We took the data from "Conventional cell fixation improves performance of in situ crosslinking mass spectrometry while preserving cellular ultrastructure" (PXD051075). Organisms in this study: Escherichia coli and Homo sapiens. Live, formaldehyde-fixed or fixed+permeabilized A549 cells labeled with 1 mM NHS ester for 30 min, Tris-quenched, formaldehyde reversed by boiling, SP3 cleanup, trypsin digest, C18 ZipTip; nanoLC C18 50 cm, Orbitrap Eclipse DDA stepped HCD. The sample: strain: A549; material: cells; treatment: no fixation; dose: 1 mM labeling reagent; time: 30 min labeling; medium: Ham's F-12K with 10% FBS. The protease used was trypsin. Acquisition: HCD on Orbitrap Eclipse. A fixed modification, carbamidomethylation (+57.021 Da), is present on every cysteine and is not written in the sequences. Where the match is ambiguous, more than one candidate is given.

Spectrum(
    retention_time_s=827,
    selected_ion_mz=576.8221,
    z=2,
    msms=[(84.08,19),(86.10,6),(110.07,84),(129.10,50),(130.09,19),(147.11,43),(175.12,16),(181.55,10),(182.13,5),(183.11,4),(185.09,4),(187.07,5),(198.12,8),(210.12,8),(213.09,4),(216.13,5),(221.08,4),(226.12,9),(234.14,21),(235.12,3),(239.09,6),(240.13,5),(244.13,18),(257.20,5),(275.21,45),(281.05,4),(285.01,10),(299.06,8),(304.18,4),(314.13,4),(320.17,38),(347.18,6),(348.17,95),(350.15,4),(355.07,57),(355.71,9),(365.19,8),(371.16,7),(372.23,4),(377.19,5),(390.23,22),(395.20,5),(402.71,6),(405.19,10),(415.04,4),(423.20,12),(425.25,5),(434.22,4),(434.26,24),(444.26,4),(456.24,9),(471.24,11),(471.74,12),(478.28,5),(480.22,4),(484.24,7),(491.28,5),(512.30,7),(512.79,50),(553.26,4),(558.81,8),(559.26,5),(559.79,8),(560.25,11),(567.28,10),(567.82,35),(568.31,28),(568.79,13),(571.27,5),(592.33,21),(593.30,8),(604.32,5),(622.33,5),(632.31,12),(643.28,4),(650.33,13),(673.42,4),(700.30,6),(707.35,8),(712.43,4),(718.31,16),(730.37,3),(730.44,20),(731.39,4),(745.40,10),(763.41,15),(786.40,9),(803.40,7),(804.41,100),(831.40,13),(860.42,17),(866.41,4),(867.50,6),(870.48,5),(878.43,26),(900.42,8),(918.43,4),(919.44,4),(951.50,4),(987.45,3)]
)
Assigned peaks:
147.11,y1 +K
275.21,y2 +K
390.23,y3 +N(deam)
673.42,y6 +GLI
730.44,y7 +G
867.50,y8 +H
434.26,y8++
512.30,y10++ +GV
187.07,b2 +EG
423.20,b4 +VH
480.22,b5 +G
650.33,b7 +GL
763.41,b8 +I
878.43,b9 +N(deam)
129.10,y1-H2O
130.09,y1-NH3
257.20,y2-H2O
372.23,y3-H2O
405.19,b4-H2O
632.31,b7-H2O
745.40,b8-H2O
860.42,b9-H2O
395.20,a4
622.33,a7
567.82,parent-H2O++
568.31,parent-NH3++
365.19,HGGL internal
84.08,Imm-K-NH3
86.10,Imm-L/I
110.07,Imm-H
Best hit: EGVHGGLIN(deam)KK
Chance of being right: 99%
Also possible: none close
Mods: deamidation on N9
Molecular formula: C50H85N15O16
Matched intensity: 41%
Bond coverage: 9 of 10
Species: Homo sapiens
Neutral mass: 1151.630 Da
Order not shown by the fragments: G6-L7